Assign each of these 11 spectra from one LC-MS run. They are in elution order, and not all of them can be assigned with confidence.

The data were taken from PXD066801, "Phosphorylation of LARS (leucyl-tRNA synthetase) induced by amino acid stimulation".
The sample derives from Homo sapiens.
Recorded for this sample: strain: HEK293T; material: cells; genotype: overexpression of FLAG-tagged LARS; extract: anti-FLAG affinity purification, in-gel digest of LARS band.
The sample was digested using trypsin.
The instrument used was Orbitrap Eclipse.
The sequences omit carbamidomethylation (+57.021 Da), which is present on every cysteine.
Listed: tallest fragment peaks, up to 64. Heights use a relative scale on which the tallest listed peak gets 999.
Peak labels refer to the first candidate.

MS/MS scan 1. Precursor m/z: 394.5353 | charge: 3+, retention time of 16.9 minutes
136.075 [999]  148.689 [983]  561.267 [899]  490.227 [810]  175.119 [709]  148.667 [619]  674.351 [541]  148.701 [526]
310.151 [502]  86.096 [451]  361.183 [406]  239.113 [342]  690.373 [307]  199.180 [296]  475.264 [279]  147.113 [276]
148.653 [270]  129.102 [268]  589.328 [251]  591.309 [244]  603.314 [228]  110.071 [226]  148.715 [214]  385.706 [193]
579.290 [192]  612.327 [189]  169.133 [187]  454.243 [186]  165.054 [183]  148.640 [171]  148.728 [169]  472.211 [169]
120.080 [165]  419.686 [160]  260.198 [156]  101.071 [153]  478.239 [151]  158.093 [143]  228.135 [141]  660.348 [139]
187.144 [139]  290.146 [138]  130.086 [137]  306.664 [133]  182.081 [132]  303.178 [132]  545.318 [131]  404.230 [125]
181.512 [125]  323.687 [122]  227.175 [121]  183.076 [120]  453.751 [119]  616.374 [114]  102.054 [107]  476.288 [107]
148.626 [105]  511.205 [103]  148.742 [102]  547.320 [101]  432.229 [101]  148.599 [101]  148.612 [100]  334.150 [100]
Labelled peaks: 175.119 = y1 +R, 290.146 = y2 +D, 361.183 = y3 +A, 490.227 = y4 +E, 603.314 = y5 +L, 239.113 = b2 +TH, 310.151 = b3 +A, 478.239 = b5 +PA, 579.290 = b6 +T, 158.093 = y1-NH3, 472.211 = y4-H2O, 86.096 = immonium L/I, 102.054 = immonium E, 110.071 = immonium H
Plausible peptides:
1. THAPATLEADR: secure

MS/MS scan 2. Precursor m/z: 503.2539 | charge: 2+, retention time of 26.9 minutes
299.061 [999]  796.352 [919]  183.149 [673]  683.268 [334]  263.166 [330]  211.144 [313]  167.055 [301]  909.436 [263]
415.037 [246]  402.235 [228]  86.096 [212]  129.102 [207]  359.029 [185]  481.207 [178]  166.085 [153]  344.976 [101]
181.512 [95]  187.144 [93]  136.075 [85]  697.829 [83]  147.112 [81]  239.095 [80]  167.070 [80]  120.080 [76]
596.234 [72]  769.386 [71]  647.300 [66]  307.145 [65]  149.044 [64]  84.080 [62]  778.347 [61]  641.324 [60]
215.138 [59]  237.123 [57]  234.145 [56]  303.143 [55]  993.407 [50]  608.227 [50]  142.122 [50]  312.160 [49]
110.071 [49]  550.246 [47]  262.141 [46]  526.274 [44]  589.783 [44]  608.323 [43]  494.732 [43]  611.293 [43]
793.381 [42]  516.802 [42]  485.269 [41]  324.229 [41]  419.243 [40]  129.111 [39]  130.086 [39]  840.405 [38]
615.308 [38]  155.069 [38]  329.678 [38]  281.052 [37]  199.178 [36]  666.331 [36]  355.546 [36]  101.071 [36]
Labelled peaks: 166.085 = y1 +F, 237.123 = y2 +A, 641.324 = b6, 769.386 = b7 +Q, 312.160 = b6-H2O(2+), 84.080 = immonium K-NH3, 101.071 = immonium Q, 120.080 = immonium F
Plausible peptides:
1. KDPATQQAF: uncertain

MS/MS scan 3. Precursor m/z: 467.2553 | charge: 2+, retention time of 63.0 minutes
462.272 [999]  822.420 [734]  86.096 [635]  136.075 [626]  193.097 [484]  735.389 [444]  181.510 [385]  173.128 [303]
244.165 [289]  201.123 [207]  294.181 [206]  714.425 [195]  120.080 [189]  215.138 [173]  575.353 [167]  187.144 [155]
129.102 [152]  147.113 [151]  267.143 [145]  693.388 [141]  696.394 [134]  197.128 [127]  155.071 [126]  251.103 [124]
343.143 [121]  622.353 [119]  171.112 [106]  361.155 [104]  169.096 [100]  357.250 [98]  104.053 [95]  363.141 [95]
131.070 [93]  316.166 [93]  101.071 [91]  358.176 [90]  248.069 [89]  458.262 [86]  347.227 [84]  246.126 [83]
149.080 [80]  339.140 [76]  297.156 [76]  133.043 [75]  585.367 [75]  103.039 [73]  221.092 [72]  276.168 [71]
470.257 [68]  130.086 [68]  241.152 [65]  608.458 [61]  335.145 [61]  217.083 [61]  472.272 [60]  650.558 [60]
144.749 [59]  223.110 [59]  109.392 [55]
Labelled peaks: 147.113 = y1 +K, 244.165 = y2 +P, 357.250 = y3 +L, 472.272 = y4 +D, 585.367 = y5 +L, 221.092 = b2 +GY, 129.102 = y1-H2O, 130.086 = y1-NH3, 696.394 = y6-NH3, 193.097 = a2, 470.257 = internal-QLDL, 86.096 = immonium L/I, 101.071 = immonium Q, 136.075 = immonium Y
Plausible peptides:
1. GYQLDLPK: probable

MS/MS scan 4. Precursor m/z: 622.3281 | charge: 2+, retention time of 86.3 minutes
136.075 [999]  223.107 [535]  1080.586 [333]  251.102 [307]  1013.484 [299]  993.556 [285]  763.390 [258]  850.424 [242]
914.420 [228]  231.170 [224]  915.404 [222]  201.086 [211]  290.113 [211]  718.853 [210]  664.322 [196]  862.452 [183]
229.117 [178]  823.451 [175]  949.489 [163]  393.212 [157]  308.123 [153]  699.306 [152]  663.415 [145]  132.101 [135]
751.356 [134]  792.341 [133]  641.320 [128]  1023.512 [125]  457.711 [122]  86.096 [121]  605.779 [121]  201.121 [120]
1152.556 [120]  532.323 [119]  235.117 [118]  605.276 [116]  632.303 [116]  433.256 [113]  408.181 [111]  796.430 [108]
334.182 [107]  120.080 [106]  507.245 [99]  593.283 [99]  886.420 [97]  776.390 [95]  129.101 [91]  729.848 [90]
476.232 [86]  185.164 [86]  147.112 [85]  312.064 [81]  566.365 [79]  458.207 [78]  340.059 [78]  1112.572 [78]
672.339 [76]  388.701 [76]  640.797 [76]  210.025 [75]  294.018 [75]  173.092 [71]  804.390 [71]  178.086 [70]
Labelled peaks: 132.101 = y1 +L, 231.170 = y2 +V, 566.365 = y5 +HVV, 663.415 = y6 +P, 823.451 = y7 +C, 993.556 = y9 +GL, 1080.586 = y10 +S, 251.102 = b2 +YS, 308.123 = b3 +G, 408.181 = b7(2+), 914.420 = b8 +V, 457.711 = b8(2+), 1013.484 = b9 +V, 507.245 = b9(2+), 290.113 = b3-H2O, 223.107 = a2, 886.420 = a8, 235.117 = internal-PH, 433.256 = internal-PHVV, 532.323 = internal-PHVVV, 86.096 = immonium L/I, 136.075 = immonium Y
Plausible peptides:
1. YSGLCPHVVVL: secure

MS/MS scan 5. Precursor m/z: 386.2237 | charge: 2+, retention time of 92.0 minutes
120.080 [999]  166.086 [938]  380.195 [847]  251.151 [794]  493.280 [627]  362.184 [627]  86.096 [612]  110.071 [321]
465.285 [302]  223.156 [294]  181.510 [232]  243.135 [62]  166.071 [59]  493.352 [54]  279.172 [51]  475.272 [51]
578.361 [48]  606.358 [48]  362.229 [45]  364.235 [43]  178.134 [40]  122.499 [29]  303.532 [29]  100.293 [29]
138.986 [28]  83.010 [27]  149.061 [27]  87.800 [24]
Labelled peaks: 166.086 = y1 +F, 279.172 = y2 +L, 380.195 = b4, 493.280 = b5 +L, 606.358 = b6 +L, 362.184 = b4-H2O, 475.272 = b5-H2O, 465.285 = a5, 86.096 = immonium L/I, 120.080 = immonium F
Plausible peptides:
1. ANPPLLF: favoured

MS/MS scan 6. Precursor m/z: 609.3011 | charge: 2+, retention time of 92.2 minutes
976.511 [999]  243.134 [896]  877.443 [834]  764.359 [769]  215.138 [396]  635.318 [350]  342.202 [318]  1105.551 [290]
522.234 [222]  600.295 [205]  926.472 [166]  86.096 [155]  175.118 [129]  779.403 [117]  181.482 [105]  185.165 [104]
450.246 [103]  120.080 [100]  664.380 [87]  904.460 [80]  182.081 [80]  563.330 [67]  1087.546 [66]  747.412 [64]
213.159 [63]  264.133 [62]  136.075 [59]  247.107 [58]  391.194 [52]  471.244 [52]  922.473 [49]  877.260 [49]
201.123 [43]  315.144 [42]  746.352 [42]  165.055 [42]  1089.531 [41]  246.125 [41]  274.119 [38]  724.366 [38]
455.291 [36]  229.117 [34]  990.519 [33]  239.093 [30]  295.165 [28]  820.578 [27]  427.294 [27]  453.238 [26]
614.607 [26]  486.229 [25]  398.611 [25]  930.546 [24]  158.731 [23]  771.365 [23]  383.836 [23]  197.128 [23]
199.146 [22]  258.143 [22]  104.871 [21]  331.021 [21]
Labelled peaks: 175.118 = y1 +R, 450.246 = y3 +FQ, 563.330 = y4 +L, 664.380 = y5 +T, 779.403 = y6 +D, 926.472 = y7 +F, 1089.531 = y8 +Y, 274.119 = b2-H2O, 264.133 = a2, 600.295 = parent-H2O(2+), 86.096 = immonium L/I, 120.080 = immonium F, 136.075 = immonium Y
Plausible peptides:
1. QYFDTLFQR: probable

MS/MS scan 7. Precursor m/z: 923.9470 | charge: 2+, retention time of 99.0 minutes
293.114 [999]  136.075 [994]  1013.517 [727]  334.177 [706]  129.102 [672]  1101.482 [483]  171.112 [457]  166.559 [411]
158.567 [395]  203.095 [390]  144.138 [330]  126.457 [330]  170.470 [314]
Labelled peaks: 1101.482 = y9, 171.112 = b2 +AV, 334.177 = b3 +Y, 293.114 = y2-H2O, 136.075 = immonium Y
Plausible peptides:
1. AVYLGELPHDQDVVEY: uncertain

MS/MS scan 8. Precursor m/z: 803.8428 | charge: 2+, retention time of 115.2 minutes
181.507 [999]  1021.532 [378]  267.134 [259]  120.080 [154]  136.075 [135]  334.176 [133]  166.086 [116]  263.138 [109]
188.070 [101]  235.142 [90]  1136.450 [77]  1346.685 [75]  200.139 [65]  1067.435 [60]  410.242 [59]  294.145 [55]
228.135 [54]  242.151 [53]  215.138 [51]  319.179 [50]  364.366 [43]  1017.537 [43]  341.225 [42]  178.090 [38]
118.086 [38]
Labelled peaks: 166.086 = y1 +F, 267.134 = y2 +T, 263.138 = b2 +VY, 334.176 = b3 +A, 1067.435 = b10, 235.142 = a2, 120.080 = immonium F, 136.075 = immonium Y
Plausible peptides:
1. VYAAATEDMDCLTF: probable

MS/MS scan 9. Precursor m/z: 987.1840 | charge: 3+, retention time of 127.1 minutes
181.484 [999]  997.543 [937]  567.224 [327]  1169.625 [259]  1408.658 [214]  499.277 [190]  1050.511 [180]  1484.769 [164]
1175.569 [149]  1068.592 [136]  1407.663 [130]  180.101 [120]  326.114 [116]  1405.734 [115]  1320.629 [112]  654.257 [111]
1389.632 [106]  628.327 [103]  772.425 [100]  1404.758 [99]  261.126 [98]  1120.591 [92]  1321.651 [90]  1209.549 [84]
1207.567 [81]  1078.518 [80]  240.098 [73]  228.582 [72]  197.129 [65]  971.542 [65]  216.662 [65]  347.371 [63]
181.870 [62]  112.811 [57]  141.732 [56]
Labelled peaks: 772.425 = y7, 997.543 = y9 +PQ, 499.277 = y9(2+), 1068.592 = y10 +A, 1169.625 = y11 +T, 1050.511 = b9
Plausible peptides:
1. LQSSYQTEIGQTLDLLTAPQGNVDLVR: uncertain

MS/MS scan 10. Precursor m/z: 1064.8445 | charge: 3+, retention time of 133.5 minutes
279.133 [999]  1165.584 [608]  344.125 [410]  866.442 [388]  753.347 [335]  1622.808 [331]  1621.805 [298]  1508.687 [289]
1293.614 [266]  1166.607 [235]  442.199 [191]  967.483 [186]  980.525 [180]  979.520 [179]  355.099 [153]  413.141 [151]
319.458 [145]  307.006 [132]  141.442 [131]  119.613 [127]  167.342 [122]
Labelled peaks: 279.133 = y2 +PY, 442.199 = y3 +Y, 753.347 = b8, 866.442 = b9 +I, 979.520 = b10 +I, 1165.584 = b12 +DA, 1508.687 = b15 +PMD, 1621.805 = b16 +I, 344.125 = internal-PMD, 980.525 = b10 M+1, 1622.808 = b16 M+1
Plausible peptides:
1. HLDSSAAAIIDAPMDIPGLNLSQQEYYPY: probable

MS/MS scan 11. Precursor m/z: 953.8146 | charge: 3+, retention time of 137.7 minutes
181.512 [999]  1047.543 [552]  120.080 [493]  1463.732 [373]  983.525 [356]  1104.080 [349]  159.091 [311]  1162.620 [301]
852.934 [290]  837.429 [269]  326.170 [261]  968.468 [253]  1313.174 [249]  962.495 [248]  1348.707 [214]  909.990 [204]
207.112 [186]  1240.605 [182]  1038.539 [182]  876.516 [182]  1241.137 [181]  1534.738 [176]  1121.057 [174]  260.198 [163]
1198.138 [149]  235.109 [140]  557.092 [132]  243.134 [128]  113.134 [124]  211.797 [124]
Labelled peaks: 260.198 = y2 +LK, 876.516 = y7, 852.934 = y14(2+), 1047.543 = y17(2+) +EFL, 1104.080 = y18(2+) +I, 235.109 = b2 +FS, 1038.539 = y17-H2O(2+), 207.112 = a2, 120.080 = immonium F, 159.091 = immonium W
Plausible peptides:
1. FSGSSWIEFLNNEDDLKDIFLQLK with an M+1 precursor: probable